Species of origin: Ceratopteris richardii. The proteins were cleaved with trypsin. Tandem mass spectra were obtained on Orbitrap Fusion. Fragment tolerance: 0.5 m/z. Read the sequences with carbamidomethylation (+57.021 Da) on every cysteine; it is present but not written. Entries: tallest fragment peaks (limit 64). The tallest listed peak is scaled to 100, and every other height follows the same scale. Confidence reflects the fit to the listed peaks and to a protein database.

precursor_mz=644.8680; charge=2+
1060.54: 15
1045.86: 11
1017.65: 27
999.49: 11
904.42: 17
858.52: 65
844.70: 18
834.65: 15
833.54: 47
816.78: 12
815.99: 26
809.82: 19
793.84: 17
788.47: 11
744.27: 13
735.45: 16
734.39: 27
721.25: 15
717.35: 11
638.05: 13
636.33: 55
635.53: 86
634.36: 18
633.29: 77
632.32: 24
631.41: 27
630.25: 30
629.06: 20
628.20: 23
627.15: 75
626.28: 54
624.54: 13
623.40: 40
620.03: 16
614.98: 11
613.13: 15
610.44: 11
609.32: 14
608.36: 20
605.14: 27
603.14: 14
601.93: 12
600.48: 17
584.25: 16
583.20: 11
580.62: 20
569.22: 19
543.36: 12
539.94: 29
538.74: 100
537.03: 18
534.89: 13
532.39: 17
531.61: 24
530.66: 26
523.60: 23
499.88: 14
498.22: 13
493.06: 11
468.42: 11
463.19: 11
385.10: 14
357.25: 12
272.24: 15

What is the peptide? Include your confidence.
VVSVAVTTM[+15.9949]LPR 99%

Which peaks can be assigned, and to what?
y2	272.24
y5	633.29
y6	734.39
y7	833.54
b10	1017.65
b10-H2O	999.49
a4	357.25
y3 or b4	385.10
b9 or y8	904.42
p-H2O^2	635.53
y5 iso1	634.36
y6 iso1	735.45
y7 iso1	834.65

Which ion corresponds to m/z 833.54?
The ion y7 gives the peak at m/z 833.54; it corresponds to the last 7 residues (VTTMLPR), charge 1+.

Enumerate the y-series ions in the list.
y2, y5, y6 and y7.